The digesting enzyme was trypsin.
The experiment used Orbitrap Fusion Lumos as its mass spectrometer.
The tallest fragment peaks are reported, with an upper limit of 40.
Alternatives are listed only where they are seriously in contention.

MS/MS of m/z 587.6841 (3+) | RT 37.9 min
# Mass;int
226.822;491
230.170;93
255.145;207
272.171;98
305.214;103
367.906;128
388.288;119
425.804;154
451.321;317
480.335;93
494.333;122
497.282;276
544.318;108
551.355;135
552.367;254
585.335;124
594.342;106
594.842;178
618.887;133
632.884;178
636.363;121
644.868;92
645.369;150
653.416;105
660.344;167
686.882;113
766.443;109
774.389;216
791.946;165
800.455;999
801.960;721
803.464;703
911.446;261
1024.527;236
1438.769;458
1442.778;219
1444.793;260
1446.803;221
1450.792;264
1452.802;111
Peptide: (tmtpro)-K(tmtpro)LHNYPQPR, 0.99
Mods: a TMTpro tag on the N-terminus and a TMTpro tag on K1; Molecular formula: C68[13C]14H131N19[15N]4O19; Share of listed intensity explained: 24%; Cleavages seen: 6 of 8; Measured neutral mass: 1760.030 Da; Residues whose order the peaks leave open: P6-Q7, P8-R9
Marked peaks: y2-NH3 (255.145), y2 (272.171), intact tag (305.214), b2++ (425.804), b3++ (494.333), y4 (497.282), b4++ (551.355), b5++ (632.884), y5 (660.344), y6 (774.389), y7 (911.446), y8 (1024.527)